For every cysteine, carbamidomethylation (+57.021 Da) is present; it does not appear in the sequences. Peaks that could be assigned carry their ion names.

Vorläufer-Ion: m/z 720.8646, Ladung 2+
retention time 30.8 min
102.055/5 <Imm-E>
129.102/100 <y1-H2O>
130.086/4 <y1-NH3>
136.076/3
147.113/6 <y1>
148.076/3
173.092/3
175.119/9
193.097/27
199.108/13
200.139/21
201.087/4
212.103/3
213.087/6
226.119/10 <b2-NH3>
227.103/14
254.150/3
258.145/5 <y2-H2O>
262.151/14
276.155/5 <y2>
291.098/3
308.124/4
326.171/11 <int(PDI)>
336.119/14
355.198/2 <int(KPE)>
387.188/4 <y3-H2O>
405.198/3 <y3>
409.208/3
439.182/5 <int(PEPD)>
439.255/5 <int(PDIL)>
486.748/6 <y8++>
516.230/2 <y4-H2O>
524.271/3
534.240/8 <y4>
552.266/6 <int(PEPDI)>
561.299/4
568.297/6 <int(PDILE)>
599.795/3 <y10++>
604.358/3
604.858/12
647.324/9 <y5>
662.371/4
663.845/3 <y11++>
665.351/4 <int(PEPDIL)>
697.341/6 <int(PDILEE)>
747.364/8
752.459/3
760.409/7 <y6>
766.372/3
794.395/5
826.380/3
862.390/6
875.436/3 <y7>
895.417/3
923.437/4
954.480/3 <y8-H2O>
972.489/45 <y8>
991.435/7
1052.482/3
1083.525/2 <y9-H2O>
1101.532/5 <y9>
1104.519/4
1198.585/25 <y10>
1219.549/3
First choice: [+43.0058]-AKPEPDILEEEK
Conf.: 99%
Also possible: none
Error: +0.2 ppm | Matched intensity: 58% | Backbone bonds with an ion: 11 of 11 | Source protein: Transmembrane protein 192 (TMEM192, Q8IY95) | Residues: 200-211 | Protein's organism: Homo sapiens | Measured neutral mass: 1439.715 Da | Residues whose order the peaks leave open: none

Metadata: Organism: Homo sapiens. The sample: clinical group: histologically normal; time: adult; material: adrenal gland; extract: basic reversed-phase peptide fractionation; method: basic reversed-phase fractionation, LTQ Orbitrap Velos; fraction: 31. Digestion was done with trypsin. Peptide fragmentation: HCD.